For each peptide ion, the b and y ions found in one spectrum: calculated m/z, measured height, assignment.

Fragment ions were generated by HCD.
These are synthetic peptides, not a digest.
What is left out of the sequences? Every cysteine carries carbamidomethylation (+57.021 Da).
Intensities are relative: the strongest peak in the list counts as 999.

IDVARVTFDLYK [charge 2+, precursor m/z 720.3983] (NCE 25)
147.113;322 (y1), 229.118;40 (b2), 310.176;330 (y2), 328.187;19 (b3), 423.260;394 (y3)
509.272;96 (b9++), 521.290;7 (y8++), 538.287;51 (y4), 555.325;25 (b5), 556.809;18 (y9++)
565.814;46 (b10++), 606.343;999 (y10++), 647.346;16 (b11++), 654.393;23 (b6), 663.856;49 (y11++)
685.356;36 (y5), 755.441;39 (b7), 786.403;30 (y6), 885.472;31 (y7), 902.509;68 (b8)
1017.536;539 (b9), 1112.610;11 (y9), 1130.620;409 (b10), 1211.678;7 (y10), 1293.684;313 (b11)
1326.705;5 (y11)

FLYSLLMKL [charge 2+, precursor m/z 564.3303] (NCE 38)
132.102;73 (y1), 260.197;999 (y2), 261.160;586 (b2), 391.237;505 (y3), 504.321;311 (y4)
617.405;190 (y5), 704.438;271 (y6), 867.501;456 (y7), 980.585;63 (y8)

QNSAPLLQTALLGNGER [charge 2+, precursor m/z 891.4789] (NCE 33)
175.119;69 (y1), 243.109;200 (b2), 304.162;5 (y2), 330.141;132 (b3), 361.183;50 (y3)
401.178;94 (b4), 475.226;33 (y4), 498.231;6 (b5), 532.247;281 (y5), 611.315;14 (b6)
645.331;187 (y6), 691.394;135 (y13++), 724.399;22 (b7), 726.912;17 (y14++), 758.416;163 (y7)
829.453;193 (y8), 852.457;13 (b8), 930.500;373 (y9), 1024.542;5 (b10), 1058.559;476 (y10)
1137.626;5 (b11), 1171.643;310 (y11), 1284.727;74 (y12), 1381.780;999 (y13), 1452.817;82 (y14)
1539.849;95 (y15), 1653.892;5 (y16)

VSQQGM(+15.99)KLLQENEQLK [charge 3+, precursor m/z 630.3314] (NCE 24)
147.113;74 (y1), 187.108;204 (b2), 260.197;52 (y2), 315.166;52 (b3), 316.174;11 (y5++)
380.695;18 (y6++), 388.192;45 (b7++), 388.255;44 (y3), 443.225;117 (b4), 444.725;280 (y7++)
444.734;280 (b8++), 500.246;18 (b5), 501.267;216 (y8++), 501.276;216 (b9++), 517.298;43 (y4)
557.809;13 (y9++), 565.305;103 (b10++), 621.856;96 (y10++), 629.827;295 (b11++), 631.341;186 (y5)
647.282;38 (b6), 686.848;22 (b12++), 695.374;80 (y11++), 723.885;999 (y12++), 751.369;27 (b13++)
760.384;358 (y6), 775.377;61 (b7), 787.914;737 (y13++), 815.399;36 (b14++), 851.943;379 (y14++)
871.941;31 (b15++), 888.442;659 (y7), 888.461;659 (b8), 895.459;737 (y15++), 1001.526;246 (y8)
1001.545;246 (b9), 1114.610;26 (y9), 1129.603;13 (b10), 1242.705;8 (y10)

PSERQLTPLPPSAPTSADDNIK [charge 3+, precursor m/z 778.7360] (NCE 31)
147.113;103 (y1), 185.092;29 (b2), 356.193;22 (b6++), 374.240;33 (y3), 406.717;76 (b7++)
455.243;171 (b8++), 480.735;85 (y9++), 489.267;46 (y4), 511.785;59 (b9++), 560.311;74 (b10++)
604.294;25 (y5), 608.296;95 (y12++), 656.823;999 (y13++), 687.872;28 (b13++), 711.378;35 (b6)
762.363;69 (y7), 812.415;190 (y16++), 812.426;190 (b7), 863.411;53 (y8), 909.479;34 (b8)
960.463;235 (y9), 1022.563;660 (b9), 1031.500;46 (y10), 1118.532;110 (y11), 1215.585;210 (y12)
1312.638;138 (y13), 1374.738;28 (b13)

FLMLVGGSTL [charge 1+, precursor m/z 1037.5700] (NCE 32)
261.160;999 (b2), 320.182;10 (y3), 392.200;953 (b3), 434.225;47 (y5), 505.284;221 (b4)
533.293;84 (y6), 604.353;29 (b5), 646.377;32 (y7), 661.374;14 (b6), 718.396;10 (b7)
777.417;8 (y8)

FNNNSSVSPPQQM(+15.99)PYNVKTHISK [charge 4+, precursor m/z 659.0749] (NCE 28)
147.113;16 (y1), 234.145;36 (y2), 262.119;20 (b2), 376.162;13 (b3), 484.288;15 (y4)
490.204;17 (b4), 562.959;49 (y14+++), 577.237;25 (b5), 593.833;37 (y10++), 595.310;999 (y15+++)
624.321;80 (y16+++), 664.269;35 (b6), 667.350;31 (y11++), 713.430;14 (y6), 731.380;42 (y12++)
763.337;32 (b7), 795.409;34 (y13++), 843.935;323 (y14++), 850.369;47 (b8), 892.462;286 (y15++)
935.978;52 (y16++), 1186.658;17 (y10)

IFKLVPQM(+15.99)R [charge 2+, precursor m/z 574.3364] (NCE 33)
175.119;51 (y1), 261.160;131 (b2), 274.136;11 (y4++), 322.154;7 (y2), 323.671;8 (y5++)
389.255;149 (b3), 444.260;439 (y7++), 450.213;12 (y3), 502.339;350 (b4), 517.794;153 (y8++)
547.266;999 (y4), 601.407;145 (b5), 646.334;510 (y5), 759.418;559 (y6), 887.513;211 (y7)
1034.582;28 (y8)

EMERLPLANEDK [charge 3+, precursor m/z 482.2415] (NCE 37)
147.113;319 (y1), 261.090;12 (b2), 262.140;666 (y2), 330.163;11 (b5++), 378.689;11 (b6++)
391.182;197 (y3), 393.703;47 (y7++), 505.225;448 (y4), 546.234;159 (b4), 576.262;999 (y5)
592.817;123 (y10++), 658.337;60 (y11++), 659.318;169 (b5), 689.346;370 (y6), 786.399;204 (y7)
869.455;11 (b7), 899.483;11 (y8), 1054.535;14 (b9)

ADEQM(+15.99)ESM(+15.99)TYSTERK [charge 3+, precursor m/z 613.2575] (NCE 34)
147.113;60 (y1), 187.071;522 (b2), 267.156;27 (y4++), 303.214;199 (y2), 310.672;73 (y5++)
316.114;116 (b3), 392.203;73 (y6++), 432.257;96 (y3), 442.727;54 (y7++), 444.173;48 (b4)
516.245;65 (y8++), 533.304;273 (y4), 559.761;195 (y9++), 591.208;34 (b5), 620.336;999 (y5)
624.282;126 (y10++), 697.800;191 (y11++), 720.250;14 (b6), 761.829;46 (y12++), 783.400;397 (y6)
807.283;24 (b7), 826.351;41 (y13++), 883.864;29 (y14++), 884.447;319 (y7), 1031.483;60 (y8)
1118.515;99 (y9), 1247.557;42 (y10), 1394.593;11 (y11)